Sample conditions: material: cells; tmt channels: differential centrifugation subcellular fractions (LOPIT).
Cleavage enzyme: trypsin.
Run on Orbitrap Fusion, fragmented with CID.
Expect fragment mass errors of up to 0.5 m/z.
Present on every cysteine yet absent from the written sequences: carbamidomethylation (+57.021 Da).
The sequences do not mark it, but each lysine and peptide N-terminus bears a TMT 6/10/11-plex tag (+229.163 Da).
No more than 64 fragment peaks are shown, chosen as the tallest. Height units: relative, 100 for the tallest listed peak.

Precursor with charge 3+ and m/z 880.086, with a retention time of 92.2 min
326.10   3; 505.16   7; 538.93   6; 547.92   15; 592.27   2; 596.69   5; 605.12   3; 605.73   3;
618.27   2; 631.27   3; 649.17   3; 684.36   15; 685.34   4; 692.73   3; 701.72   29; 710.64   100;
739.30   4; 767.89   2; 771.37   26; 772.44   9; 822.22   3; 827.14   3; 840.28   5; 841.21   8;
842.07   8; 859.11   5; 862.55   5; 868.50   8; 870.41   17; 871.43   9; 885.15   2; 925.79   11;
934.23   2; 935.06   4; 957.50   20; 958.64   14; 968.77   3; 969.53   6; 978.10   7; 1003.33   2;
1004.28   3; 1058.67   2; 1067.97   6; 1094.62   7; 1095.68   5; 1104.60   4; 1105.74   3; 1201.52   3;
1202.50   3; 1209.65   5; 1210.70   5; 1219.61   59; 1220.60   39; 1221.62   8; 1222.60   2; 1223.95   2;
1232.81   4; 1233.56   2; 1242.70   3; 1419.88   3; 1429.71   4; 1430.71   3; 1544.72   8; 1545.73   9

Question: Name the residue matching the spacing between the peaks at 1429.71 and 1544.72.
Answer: Difference 115.01, in line with aspartate (D) (residue mass 115.03).

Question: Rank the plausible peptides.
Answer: CDSFTYTDPIDHSVSPNQGIR, probability 99%

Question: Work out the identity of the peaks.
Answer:
505.16	b2
547.92	y10²⁺
592.27	b3
684.36	y6
685.34	y6 M+1
701.72	y13-H2O²⁺ or y13-NH3²⁺
710.64	y13²⁺
739.30	b4
767.89	y14²⁺
771.37	y7
772.44	y7 M+1
840.28	b5
870.41	y8
871.43	y8 M+1
885.15	b13²⁺
957.50	y9
958.64	y9 M+1
978.10	b15²⁺
1003.33	b6
1094.62	y10
1095.68	y10 M+1
1104.60	b7
1105.74	b7 M+1
1201.52	b8-H2O
1209.65	y11
1210.70	y11 M+1
1219.61	b8
1220.60	b8 M+1
1232.81	b20²⁺
1419.88	y13
1429.71	b10
1430.71	b10 M+1
1544.72	b11
1545.73	b11 M+1

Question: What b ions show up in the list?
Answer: b2, b3, b4, b5, b6, b7, b8, b10, b11, b13, b15 and b20.